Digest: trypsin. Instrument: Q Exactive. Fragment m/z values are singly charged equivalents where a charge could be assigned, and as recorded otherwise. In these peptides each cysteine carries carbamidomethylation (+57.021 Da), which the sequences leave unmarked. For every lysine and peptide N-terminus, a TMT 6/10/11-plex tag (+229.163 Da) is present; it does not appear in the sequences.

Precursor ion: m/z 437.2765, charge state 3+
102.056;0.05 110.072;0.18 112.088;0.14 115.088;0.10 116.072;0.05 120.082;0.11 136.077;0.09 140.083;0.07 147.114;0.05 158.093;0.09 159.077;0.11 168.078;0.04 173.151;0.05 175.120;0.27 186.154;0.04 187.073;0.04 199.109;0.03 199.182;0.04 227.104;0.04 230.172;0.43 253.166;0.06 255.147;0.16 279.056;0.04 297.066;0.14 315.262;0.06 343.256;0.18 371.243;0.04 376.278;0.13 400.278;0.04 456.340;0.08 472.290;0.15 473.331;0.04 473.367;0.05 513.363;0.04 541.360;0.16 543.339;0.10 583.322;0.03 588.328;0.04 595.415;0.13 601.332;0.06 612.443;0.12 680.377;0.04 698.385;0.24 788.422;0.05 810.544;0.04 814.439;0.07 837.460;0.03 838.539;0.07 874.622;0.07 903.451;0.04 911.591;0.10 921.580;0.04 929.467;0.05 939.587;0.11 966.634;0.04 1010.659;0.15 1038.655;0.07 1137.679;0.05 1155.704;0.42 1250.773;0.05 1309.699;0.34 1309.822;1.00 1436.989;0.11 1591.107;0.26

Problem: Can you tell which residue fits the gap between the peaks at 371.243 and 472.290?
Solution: Gap of 101.047 observed, consistent with residue mass 101.048 for threonine (T).

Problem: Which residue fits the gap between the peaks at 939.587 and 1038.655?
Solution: gap=99.068; residue=valine (V); residue mass=99.068

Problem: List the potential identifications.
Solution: LLRPETVPR (confidence 99%)

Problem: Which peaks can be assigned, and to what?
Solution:
- imm. E, 102.056
- imm. R-NH3, 112.088
- y1-NH3, 158.093
- y1, 175.120
- intact tag, 230.172
- y2-NH3, 255.147
- a1, 315.262
- b1, 343.256
- y3, 371.243
- b2, 456.340
- y4, 472.290
- y5-H2O, 583.322
- b3-NH3, 595.415
- y5, 601.332
- b3, 612.443
- y6-H2O, 680.377
- y6, 698.385
- a5, 810.544
- y7-NH3, 837.460
- b5, 838.539
- a6, 911.591
- b6-H2O, 921.580
- b6, 939.587
- a7, 1010.659
- b7, 1038.655
- precursor, 1309.822

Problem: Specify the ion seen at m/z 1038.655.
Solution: The annotation at m/z 1038.655 is b7, which stands for the first 7 residues (LLRPETV), charge 1+.

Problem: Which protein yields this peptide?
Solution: Ferritin-like domain-containing protein (H16_B2166, Q0JZ76), residues 311 to 319.

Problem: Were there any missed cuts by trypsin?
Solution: Missed sites: 0.